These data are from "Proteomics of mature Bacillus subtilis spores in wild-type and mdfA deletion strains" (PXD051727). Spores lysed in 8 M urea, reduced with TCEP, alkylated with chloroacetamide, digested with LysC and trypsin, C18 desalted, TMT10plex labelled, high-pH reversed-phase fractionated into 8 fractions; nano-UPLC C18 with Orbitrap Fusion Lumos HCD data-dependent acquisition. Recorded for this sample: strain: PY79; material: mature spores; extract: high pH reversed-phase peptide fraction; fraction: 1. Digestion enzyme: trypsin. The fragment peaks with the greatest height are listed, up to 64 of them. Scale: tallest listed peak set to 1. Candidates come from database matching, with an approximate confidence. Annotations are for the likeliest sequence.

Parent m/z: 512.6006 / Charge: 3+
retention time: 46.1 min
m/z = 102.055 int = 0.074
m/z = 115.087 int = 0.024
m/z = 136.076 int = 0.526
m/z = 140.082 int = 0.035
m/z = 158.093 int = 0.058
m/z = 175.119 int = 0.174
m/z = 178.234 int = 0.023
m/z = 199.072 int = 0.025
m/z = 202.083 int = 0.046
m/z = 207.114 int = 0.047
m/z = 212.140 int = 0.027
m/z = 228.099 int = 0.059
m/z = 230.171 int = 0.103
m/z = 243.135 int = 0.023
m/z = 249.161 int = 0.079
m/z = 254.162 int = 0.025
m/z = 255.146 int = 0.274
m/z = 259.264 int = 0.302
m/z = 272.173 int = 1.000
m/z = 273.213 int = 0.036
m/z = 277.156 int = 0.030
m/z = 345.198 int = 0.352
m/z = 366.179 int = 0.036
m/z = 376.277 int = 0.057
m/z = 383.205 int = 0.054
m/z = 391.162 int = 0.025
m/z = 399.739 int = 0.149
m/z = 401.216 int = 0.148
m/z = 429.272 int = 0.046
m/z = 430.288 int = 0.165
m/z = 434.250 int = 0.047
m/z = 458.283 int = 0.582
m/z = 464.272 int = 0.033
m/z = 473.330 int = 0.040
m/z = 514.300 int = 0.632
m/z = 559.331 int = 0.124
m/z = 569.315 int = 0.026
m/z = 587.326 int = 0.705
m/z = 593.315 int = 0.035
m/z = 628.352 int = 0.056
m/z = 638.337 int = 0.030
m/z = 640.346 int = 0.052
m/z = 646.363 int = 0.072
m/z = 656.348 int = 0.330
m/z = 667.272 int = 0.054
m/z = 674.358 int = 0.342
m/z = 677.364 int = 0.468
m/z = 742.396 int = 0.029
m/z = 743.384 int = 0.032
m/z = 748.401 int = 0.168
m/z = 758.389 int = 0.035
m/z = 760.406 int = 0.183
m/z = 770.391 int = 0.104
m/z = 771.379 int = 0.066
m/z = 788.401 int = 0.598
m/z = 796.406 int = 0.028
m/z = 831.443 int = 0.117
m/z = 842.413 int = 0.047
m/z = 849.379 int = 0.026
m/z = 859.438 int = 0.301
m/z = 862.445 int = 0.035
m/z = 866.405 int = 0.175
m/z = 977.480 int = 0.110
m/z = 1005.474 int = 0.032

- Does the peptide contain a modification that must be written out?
  Yes. To report: a TMT 6/10/11-plex tag on the N-terminus.

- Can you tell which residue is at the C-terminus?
  R (arginine).

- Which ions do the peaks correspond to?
  - 175.119: y1 +R
- 272.173: y2 +P
- 401.216: y3 +E
- 514.300: y4 +L
- 677.364: y5 +Y
- 748.401: y6 +A
- 862.445: y7 +N
- 345.198: b1 +[TMT6plex]-D
- 458.283: b2 +I
- 587.326: b3 +E
- 674.358: b4 +S
- 788.401: b5 +N
- 859.438: b6 +A
- 158.093: y1-NH3
- 254.162: y2-H2O
- 255.146: y2-NH3
- 383.205: y3-H2O
- 569.315: b3-H2O
- 656.348: b4-H2O
- 770.391: b5-H2O
- 771.379: b5-NH3
- 842.413: b6-NH3
- 1005.474: b7-NH3
- 430.288: a2
- 559.331: a3
- 646.363: a4
- 760.406: a5
- 831.443: a6
- 202.083: internal SN
- 243.135: internal IE
- 249.161: internal YL-CO
- 277.156: internal YL
- 102.055: immonium E
- 136.076: immonium Y
- 230.171: whole tag

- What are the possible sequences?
  [TMT6plex]-DIESNAYLEPR
Conf.: firm, 99%

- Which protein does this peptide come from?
  Cortical fragment-lytic enzyme (sleL, P37531), residues 102 to 112 (not unique: other genes encoding it, 1).